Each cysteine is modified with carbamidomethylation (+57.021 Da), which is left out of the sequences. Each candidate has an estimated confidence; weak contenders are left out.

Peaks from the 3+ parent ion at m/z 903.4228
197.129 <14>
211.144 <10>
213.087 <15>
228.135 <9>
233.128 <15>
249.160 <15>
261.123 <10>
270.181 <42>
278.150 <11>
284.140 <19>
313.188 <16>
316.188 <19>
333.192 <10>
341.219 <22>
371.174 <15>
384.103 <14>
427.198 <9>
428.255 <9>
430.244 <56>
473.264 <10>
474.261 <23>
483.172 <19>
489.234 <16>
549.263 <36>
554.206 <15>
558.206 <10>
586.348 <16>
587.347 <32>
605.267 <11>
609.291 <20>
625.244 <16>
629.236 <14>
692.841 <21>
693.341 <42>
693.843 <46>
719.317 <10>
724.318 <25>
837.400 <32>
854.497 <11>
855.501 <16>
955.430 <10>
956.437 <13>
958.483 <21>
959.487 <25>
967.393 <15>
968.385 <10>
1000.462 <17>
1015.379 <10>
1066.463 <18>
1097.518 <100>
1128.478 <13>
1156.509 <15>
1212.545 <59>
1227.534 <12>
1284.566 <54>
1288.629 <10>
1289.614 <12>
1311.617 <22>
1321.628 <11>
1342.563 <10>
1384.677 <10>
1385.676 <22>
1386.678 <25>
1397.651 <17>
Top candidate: [Carbamyl]-LIADGSTHCGTAGLVDPYLDTEMTK (very likely, 85%)
PTMs: carbamylation on the N-terminus
Molecular formula: C114H182N30O42S2
Calculated monoisotopic mass: 2707.2469 Da
Mass error: -0.1 ppm
Share of listed intensity explained: 38%
Bonds covered: 12 of 24
Source protein: Amidohydrolase 3 domain-containing protein (NEMVEDRAFT_v1g237634, A7T0L2)
Location: 43-67
Measured neutral mass: 2707.247 Da
Labelled peaks: b2 = 270.18 | b3 = 341.22 | internal DPYL = 489.23 | y9^2 = 549.26 | b12-H2O^2 = 605.27 | y5 = 609.29 | y6 = 724.32 | y7 = 837.40 | y8 = 1000.46 | y9 = 1097.52 | b11 = 1156.51 | y10 = 1212.55 | b12 = 1227.53 | b13 = 1284.57 | y11 = 1311.62 | b14 = 1397.65

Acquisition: In terms of species, the sample is from Nematostella vectensis. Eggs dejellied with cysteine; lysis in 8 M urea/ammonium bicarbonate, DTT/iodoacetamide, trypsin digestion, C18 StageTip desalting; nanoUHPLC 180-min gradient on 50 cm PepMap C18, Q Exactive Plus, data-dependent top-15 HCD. The digestion used trypsin. MS/MS fragmentation: HCD.